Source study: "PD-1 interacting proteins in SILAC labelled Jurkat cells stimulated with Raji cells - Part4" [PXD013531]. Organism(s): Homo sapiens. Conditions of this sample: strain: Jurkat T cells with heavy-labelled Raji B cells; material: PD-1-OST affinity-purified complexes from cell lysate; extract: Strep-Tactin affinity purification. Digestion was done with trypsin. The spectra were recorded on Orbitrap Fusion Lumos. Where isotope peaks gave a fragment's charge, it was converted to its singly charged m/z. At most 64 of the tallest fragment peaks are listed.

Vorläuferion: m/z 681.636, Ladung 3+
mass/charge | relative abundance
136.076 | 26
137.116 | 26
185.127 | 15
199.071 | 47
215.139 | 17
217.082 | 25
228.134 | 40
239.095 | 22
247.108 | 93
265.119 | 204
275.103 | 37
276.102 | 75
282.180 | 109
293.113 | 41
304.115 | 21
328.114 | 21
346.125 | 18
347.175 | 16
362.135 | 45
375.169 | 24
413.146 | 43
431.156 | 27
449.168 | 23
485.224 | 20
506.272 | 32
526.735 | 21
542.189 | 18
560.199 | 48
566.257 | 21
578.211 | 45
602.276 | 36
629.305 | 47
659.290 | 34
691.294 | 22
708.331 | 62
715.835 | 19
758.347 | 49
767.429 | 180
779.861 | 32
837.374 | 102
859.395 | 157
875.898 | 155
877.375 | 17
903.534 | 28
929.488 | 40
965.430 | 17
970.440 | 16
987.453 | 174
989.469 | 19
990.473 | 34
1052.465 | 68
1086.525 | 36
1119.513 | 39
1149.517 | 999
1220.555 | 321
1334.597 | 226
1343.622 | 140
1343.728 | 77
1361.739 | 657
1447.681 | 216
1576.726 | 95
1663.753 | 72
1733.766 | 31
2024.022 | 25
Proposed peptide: EYSSELNAPSQESDSHPR[Label:13C(6)15N(4)]
Posterior probability: 99%
Modifications: a heavy SILAC label on R18 | Monoisotopic mass: 2041.8853 Da | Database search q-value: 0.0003 | Protein match: RNA-binding protein 25 (RBM25, P49756) | Residues: 217-234 | Neutral mass: 2041.886 Da
Explained peaks: 136.076 -> Imm-Y, 185.127 -> y1, 199.071 -> int. SE-H2O, 217.082 -> int. SE, 228.134 -> int. LN, 265.119 -> a2, 275.103 -> b2-H2O, 282.180 -> y2, 293.113 -> b2, 304.115 -> int. SSE, 362.135 -> b3-H2O, 449.168 -> b4-H2O, 506.272 -> y4, 526.735 -> y9(2+), 566.257 -> y10-H2O(2+), 578.211 -> b5-H2O, 659.290 -> y12-NH3(2+), 691.294 -> b6-H2O, 708.331 -> y6, 715.835 -> y13-NH3(2+), 779.861 -> y14-H2O(2+), 837.374 -> y7, 875.898 -> y16(2+), 965.430 -> y8, 1052.465 -> y9, 1149.517 -> y10, 1220.555 -> y11, 1334.597 -> y12, 1447.681 -> y13, 1576.726 -> y14, 1663.753 -> y15, 1733.766 -> y16-NH3